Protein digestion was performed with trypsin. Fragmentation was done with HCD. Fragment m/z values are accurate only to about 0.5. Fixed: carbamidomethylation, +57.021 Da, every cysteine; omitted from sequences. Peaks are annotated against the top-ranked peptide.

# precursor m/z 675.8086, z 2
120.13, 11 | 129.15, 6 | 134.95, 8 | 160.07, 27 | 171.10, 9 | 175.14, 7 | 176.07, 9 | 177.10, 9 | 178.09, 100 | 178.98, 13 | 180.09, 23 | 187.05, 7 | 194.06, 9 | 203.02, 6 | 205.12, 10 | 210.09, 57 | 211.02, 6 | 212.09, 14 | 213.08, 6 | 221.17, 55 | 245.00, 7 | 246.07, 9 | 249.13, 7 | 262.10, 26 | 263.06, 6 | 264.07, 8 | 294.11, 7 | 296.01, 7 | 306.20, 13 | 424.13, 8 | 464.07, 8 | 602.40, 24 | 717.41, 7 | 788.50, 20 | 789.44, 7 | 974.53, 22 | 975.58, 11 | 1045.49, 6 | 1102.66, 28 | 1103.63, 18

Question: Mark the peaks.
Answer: 602.40 = y5, 717.41 = y6 +D, 788.50 = y7 +A, 974.53 = y9 +GE, 1045.49 = y10 +A, 1102.66 = y11 +G, 249.13 = b2 +TF, 306.20 = b3 +G, 221.17 = a2, 120.13 = Imm-F, 789.44 = y7 M+1, 975.58 = y9 M+1, 1103.63 = y11 M+1

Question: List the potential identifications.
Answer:
* TFGAGEADCGLRP (secure)

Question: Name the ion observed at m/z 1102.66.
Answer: The annotation at m/z 1102.66 is y11, which stands for the last 11 residues (GAGEADCGLRP), charge 1+.

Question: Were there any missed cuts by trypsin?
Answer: Zero.

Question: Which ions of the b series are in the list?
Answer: b2 and b3.